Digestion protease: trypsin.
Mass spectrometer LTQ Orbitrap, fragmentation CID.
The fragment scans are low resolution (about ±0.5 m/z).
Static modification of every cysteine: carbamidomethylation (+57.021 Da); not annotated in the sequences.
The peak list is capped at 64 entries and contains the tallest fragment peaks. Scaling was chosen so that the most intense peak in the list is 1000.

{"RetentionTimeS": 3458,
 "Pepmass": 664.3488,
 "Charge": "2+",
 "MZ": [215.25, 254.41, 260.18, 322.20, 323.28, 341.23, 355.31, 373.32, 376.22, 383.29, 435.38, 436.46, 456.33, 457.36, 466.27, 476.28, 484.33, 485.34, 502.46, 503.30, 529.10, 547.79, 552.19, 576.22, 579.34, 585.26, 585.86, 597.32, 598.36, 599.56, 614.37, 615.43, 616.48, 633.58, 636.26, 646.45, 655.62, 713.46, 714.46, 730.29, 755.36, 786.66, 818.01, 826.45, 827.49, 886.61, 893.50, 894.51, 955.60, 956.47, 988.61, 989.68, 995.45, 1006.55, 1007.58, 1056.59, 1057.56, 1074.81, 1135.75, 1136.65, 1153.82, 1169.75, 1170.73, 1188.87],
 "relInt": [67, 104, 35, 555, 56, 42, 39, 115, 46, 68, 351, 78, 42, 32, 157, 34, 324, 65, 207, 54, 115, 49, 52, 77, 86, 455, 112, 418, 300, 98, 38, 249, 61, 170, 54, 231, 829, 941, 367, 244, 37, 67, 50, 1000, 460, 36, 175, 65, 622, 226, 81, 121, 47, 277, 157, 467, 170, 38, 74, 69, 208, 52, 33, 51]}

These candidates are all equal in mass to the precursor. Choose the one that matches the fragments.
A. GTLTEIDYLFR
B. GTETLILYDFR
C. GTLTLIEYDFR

GTLTEIDYLFR, option A.

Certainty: 99%
Ions assigned: 322.20: y_2+, 355.31: b_4-H2O+, 373.32: b_4+, 435.38: y_3+, 436.46: y_3+ M+1, 484.33: b_5-H2O+, 485.34: b_5-H2O+ M+1, 502.46: b_5+, 503.30: b_5+ M+1, 529.10: y_8++, 585.26: y_9++, 597.32: b_6-H2O+, 598.36: y_4+, 599.56: y_4+ M+1, 615.43: b_6+, 616.48: b_6+ M+1, 655.62: parent-H2O++, 713.46: y_5+, 714.46: y_5+ M+1, 730.29: b_7+, 826.45: y_6+, 827.49: y_6+ M+1, 893.50: b_8+, 894.51: b_8+ M+1, 955.60: y_7+, 956.47: y_7+ M+1, 988.61: b_9-H2O+, 1006.55: b_9+, 1007.58: b_9+ M+1, 1056.59: y_8+, 1057.56: y_8+ M+1, 1135.75: b_10-H2O+, 1169.75: y_9+, 1170.73: y_9+ M+1